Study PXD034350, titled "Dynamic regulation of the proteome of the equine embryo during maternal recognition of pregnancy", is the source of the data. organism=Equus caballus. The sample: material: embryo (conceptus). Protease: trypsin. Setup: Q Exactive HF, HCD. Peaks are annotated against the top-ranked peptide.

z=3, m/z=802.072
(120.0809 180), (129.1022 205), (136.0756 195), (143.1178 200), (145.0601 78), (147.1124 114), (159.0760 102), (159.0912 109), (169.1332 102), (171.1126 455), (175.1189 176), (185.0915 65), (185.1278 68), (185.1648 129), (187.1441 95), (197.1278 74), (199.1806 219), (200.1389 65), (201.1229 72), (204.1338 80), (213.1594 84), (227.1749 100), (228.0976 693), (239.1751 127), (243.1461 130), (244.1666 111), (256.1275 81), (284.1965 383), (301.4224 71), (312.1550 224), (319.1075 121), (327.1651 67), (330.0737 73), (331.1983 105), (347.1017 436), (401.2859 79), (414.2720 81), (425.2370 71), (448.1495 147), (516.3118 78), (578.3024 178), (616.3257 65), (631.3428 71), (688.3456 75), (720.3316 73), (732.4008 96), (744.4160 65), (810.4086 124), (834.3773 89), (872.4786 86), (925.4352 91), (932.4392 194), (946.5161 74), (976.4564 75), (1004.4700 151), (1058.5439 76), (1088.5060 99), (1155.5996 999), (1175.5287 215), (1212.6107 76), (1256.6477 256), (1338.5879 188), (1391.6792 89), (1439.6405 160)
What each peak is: 147.1124 = y1; 244.1666 = y2; 331.1983 = y3; 616.3257 = y6; 810.4086 = y7; 925.4352 = y8; 1088.5060 = y9; 1175.5287 = y10; 1338.5879 = y11; 1439.6405 = y12; 720.3316 = y12²⁺; 834.3773 = y14²⁺; 932.4392 = y16²⁺; 1004.4700 = y18²⁺; 171.1126 = b2; 284.1965 = b3; 129.1022 = y1-H2O; 143.1178 = a2; 312.1550 = int PVD; 425.2370 = int PVDL; 136.0756 = imm Y
Ranked matches: {"VALIGSPVDLTYSYDH(cam)LGDSPK": "highly likely, 85%"}
Molecular formula: C108H166N26O36
Calculated mass: 2403.1958 Da
Backbone bonds with an ion: 15 of 21
Residues whose order the peaks leave open: V1-A2, G5-S6, P7-V8, D9-L10, L17-D19